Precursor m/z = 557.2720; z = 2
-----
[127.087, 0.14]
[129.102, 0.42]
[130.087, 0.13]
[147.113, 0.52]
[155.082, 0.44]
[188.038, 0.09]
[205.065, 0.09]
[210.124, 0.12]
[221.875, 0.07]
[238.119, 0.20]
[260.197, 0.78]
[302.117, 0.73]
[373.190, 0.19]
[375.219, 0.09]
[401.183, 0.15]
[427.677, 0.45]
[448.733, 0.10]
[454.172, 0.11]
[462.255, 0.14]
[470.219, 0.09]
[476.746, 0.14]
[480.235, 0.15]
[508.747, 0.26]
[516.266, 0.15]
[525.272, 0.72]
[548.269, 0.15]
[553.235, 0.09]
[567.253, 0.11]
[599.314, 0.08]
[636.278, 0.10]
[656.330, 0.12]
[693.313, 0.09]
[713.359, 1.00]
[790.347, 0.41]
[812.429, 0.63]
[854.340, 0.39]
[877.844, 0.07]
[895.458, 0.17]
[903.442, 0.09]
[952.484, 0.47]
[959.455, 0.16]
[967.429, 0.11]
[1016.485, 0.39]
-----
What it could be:
1) PGM[Oxidation]VGGHSDLK: very high, 99%
Theoretical neutral mass: 1112.5284 Da | Matched intensity: 89% | Cleavages seen: 10 of 10 | Species: Ramazzottius varieornatus | Neutral mass: 1112.529 Da | Peptide ends: one end was not made by the enzyme | Stretches of unproven order: none
Peaks accounted for:
y7 713.359
y2 260.197
b3 302.117
precursor-CH4SO++ 525.272
y8 812.429
y1 147.113
y10-CH4SO 952.484
b9++ 427.677
b2 155.082
y1-H2O 129.102
b9-CH4SO 790.347
y10 1016.485
b9 854.340
y10++ 508.747
b3-CH4SO 238.119
a4 373.190
y9-CH4SO 895.458
y9 959.455
y9++ 480.235
precursor-H2O++ 548.269
b4 401.183
y10-CH4SO++ 476.746
a2 127.087
y4 462.255
y1-NH3 130.087
y6 656.330
b10 967.429
internal GM[Oxidation] 205.065
y3 375.219
y5 599.314

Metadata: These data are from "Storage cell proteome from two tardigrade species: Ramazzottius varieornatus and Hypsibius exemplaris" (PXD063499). Species listed for the study: Ramazzottius varieornatus and Hypsibius exemplaris. Sample conditions: material: storage cells; treatment: starved 48 h. Proteins were subjected to digestion with trypsin. For these measurements the instrument was Orbitrap Exploris 480 and fragmentation was done by HCD.